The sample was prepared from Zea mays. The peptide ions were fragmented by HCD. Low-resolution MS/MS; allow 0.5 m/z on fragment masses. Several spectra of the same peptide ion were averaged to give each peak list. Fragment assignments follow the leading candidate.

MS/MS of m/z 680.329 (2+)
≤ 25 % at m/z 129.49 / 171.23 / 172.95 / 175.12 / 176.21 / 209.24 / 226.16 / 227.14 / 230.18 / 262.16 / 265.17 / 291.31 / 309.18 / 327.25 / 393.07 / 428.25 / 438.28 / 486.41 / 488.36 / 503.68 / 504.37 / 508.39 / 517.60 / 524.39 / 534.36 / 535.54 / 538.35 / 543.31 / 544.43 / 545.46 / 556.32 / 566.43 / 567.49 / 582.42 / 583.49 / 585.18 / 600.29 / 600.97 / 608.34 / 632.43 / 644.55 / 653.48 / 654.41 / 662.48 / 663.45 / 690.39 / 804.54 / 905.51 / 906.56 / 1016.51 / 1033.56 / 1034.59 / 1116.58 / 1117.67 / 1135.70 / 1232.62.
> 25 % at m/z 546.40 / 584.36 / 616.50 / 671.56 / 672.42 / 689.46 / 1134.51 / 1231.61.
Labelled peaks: 175.12 [y_1], 262.16 [y_2], 689.46 [y_6], 804.54 [y_7], 905.51 [y_8], 1033.56 [y_9], 517.60 [y_9++], 1134.51 [y_10], 1231.61 [y_11], 616.50 [y_11++], 226.16 [b_2], 327.25 [b_3], 556.32 [b_5], 1016.51 [y_9-NH3], 1116.58 [y_10-H2O], 209.24 [b_2-NH3], 309.18 [b_3-H2O], 438.28 [b_4-NH3], 538.35 [b_5-H2O], 653.48 [b_6-H2O], 654.41 [b_6-NH3], 671.56 [parent-H2O++], 690.39 [y_6 M+1], 906.56 [y_8 M+1], 1034.59 [y_9 M+1], 1135.70 [y_10 M+1], 1232.62 [y_11 M+1]
Sequence: KPTQTDPNSESR
Confidence: confident, 99%
Alternatives: none close
Modified residues: none
Elemental formula: C54H90N18O23
Matched intensity: 57%
Backbone bonds with an ion: 8 of 11
Stretches of unproven order: P7-E10